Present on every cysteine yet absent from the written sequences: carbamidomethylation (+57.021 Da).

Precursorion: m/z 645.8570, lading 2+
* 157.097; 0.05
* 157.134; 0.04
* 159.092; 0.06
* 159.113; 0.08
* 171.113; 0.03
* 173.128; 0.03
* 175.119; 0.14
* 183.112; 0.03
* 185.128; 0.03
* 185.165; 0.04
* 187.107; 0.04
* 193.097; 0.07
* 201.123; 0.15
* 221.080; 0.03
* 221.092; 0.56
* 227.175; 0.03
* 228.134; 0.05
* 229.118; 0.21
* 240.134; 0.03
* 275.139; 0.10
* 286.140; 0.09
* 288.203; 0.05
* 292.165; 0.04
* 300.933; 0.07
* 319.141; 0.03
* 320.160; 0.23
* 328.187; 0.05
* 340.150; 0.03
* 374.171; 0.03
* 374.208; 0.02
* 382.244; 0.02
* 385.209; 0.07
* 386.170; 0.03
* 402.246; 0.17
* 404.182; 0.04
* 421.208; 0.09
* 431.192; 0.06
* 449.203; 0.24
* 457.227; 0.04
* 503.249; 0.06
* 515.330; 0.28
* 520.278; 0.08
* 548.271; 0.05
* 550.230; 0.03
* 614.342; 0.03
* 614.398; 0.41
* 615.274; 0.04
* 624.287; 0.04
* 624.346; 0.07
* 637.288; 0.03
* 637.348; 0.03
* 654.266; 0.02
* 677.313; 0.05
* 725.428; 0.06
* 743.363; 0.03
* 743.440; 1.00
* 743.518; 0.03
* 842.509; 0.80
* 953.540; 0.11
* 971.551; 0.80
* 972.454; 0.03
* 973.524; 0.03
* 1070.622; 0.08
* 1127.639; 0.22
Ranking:
  YGVEVEVINLR [80%]
  YGVEVEVLNLR [20%]
These differ only by I and L, which have the same mass.
Fragment annotation for the leading candidate: 157.097 GV internal | 175.119 y1 | 193.097 a2 | 201.123 VE-CO internal | 221.092 b2 | 228.134 IN internal | 229.118 VE internal | 286.140 GVE internal | 288.203 y2 | 292.165 a3 | 320.160 b3 | 328.187 VEV internal | 385.209 GVEV internal | 402.246 y3 | 421.208 a4 | 431.192 b4-H2O | 449.203 b4 | 457.227 VEVE internal | 515.330 y4 | 520.278 a5 | 548.271 b5 | 614.398 y5 | 637.348 precursor-NH3++ | 677.313 b6 | 725.428 y6-H2O | 743.440 y6 | 842.509 y7 | 953.540 y8-H2O | 971.551 y8 | 1070.622 y9 | 1127.639 y10

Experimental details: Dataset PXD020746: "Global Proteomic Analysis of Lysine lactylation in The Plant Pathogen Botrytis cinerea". Conditions of this sample: organism: Botrytis cinerea; strain: B05.10; material: mycelium; genotype: wild type; medium: YEPD; extract: anti-lactyllysine enriched tryptic peptides. Proteins were cut into peptides with trypsin. MS/MS on Q Exactive HF, fragmentation by HCD.